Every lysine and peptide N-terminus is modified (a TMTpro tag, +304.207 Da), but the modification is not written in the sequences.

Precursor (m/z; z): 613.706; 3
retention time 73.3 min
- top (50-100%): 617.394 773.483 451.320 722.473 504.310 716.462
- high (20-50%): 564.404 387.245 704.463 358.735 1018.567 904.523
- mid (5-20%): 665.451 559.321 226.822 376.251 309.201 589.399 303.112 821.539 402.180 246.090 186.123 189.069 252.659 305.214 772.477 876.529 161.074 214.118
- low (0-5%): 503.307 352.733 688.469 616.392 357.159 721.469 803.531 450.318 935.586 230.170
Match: AQIVGMNVGTLK (prob. 0.99)
Modified residues: only the fixed ones
Molecular formula: C69[13C]14H145N17[15N]4O22S
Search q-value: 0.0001
Fragment matches:
161.074: int GM-CO
186.123: int NV-CO
189.069: int GM
214.118: int NV
246.090: int MN
303.112: int GMN
305.214: cleaved tag
352.733: y4-H2O 2+
376.251: b1
402.180: int VGMN
451.320: y1
504.310: b2
564.404: y2
589.399: a3
617.394: b3
665.451: y3
688.469: a4
704.463: y4-H2O
716.462: b4
722.473: y4
773.483: b5
803.531: y5-H2O
821.539: y5
876.529: a6
904.523: b6
935.586: y6
1018.567: b7

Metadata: Cleavage enzyme: trypsin. Spectra were acquired on Orbitrap Fusion Lumos.